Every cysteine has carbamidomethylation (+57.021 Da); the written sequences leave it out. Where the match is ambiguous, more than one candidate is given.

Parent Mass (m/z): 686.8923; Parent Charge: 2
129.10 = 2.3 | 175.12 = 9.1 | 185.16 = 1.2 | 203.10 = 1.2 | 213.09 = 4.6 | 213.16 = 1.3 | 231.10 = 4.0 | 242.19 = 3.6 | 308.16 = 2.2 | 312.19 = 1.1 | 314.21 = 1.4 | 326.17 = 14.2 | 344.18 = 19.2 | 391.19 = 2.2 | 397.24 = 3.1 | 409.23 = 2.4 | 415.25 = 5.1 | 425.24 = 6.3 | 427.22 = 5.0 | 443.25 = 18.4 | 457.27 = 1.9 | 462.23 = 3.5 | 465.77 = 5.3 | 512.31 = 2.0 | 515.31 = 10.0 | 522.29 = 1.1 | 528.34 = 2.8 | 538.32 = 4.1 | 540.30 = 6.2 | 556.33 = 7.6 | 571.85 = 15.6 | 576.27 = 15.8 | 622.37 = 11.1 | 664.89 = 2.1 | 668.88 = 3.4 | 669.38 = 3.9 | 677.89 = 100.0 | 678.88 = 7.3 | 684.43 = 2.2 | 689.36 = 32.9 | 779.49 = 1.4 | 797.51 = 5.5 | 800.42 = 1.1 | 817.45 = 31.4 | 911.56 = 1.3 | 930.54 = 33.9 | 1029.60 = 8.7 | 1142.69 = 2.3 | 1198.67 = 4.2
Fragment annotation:
mz,ion
175.12,y1 +R
391.19,y3 +TD
462.23,y4 +A
576.27,y5 +N
689.36,y6 +L
817.45,y7 +K
409.23,y7²⁺
930.54,y8 +L
465.77,y8²⁺
1029.60,y9 +V
515.31,y9²⁺
1142.69,y10 +L
571.85,y10²⁺
622.37,y11²⁺ +T
231.10,b2 +ET
344.18,b3 +L
443.25,b4 +V
556.33,b5 +L
684.43,b6 +K
797.51,b7 +L
911.56,b8 +N
1198.67,b11 +ATD
800.42,y7-NH3
213.09,b2-H2O
326.17,b3-H2O
425.24,b4-H2O
538.32,b5-H2O
779.49,b7-H2O
203.10,a2
415.25,a4
528.34,a5
677.89,precursor-H2O²⁺
185.16,internal-LV-CO
213.16,internal-LV
242.19,internal-LK
314.21,internal-TLV
Peptide candidates:
1. ETLVLKLNATDR: 99%
Mods: none; Chemical formula: C59H105N17O20; Precursor mass error: -1.6 ppm; Share of listed intensity explained: 90%; Cleavages seen: 10 of 11; Measured neutral mass: 1371.770 Da; Residues whose order the peaks leave open: T10-D11

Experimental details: Resource study generating reference LC-MS/MS spectra for synthetic tryptic peptides covering nearly all canonical human gene products. Peptide pools are measured with different fragmentation schemes; there are no biological conditions. Sample details: run type: standard. Fragment ions were generated by HCD. The sample consists of synthetic peptides.